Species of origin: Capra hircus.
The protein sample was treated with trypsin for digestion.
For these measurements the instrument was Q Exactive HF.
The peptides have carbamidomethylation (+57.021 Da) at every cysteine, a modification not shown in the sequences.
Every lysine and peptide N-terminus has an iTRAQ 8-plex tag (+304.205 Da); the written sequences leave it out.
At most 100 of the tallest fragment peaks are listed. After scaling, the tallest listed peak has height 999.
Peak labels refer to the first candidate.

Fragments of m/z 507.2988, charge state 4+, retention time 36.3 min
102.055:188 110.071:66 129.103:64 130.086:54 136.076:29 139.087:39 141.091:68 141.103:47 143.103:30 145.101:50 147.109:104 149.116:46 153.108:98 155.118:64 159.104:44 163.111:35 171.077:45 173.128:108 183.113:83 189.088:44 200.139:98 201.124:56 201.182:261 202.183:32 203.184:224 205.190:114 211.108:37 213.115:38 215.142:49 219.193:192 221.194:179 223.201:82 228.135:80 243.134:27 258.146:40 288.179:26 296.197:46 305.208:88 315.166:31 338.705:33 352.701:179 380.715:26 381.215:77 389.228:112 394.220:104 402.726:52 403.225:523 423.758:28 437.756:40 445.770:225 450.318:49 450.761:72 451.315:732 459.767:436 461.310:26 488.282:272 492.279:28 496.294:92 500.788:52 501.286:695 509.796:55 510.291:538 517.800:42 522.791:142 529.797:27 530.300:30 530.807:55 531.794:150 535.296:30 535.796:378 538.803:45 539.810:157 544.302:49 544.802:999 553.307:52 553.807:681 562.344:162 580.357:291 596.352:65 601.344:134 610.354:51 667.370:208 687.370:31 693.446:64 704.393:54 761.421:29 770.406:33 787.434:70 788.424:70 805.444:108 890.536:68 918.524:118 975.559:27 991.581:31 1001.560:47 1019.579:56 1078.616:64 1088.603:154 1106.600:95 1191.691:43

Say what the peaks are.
{"451.32": "y_1 +K", "580.36": "y_2 +E", "693.45": "y_3 +L", "461.31": "b_1 +R", "288.18": "b_2++ +N", "704.39": "b_3 +E", "352.70": "b_3++", "805.44": "b_4 +T", "403.23": "b_4++", "918.52": "b_5 +L", "459.77": "b_5++", "1019.58": "b_6 +T", "510.29": "b_6++", "1106.60": "b_7 +S", "553.81": "b_7++", "610.35": "b_8++ +L", "667.37": "b_9++ +N", "788.42": "b_11++ +LE", "562.34": "y_2-H2O", "687.37": "b_3-NH3", "787.43": "b_4-H2O", "394.22": "b_4-H2O++", "450.76": "b_5-H2O++", "1001.56": "b_6-H2O", "501.29": "b_6-H2O++", "1088.60": "b_7-H2O", "544.80": "b_7-H2O++", "601.34": "b_8-H2O++", "890.54": "a_5", "991.58": "a_6", "1078.62": "a_7", "171.08": "internal-TS-H2O", "173.13": "internal-SL-CO", "183.11": "internal-SL-H2O", "189.09": "internal-TS", "200.14": "internal-LN-CO", "201.12": "internal-SL", "228.14": "internal-LN", "243.13": "internal-LE", "315.17": "internal-SLN", "102.06": "imm(E)", "305.21": "whole tag"}

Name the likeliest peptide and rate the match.
RNETLTSLNLEK 0.99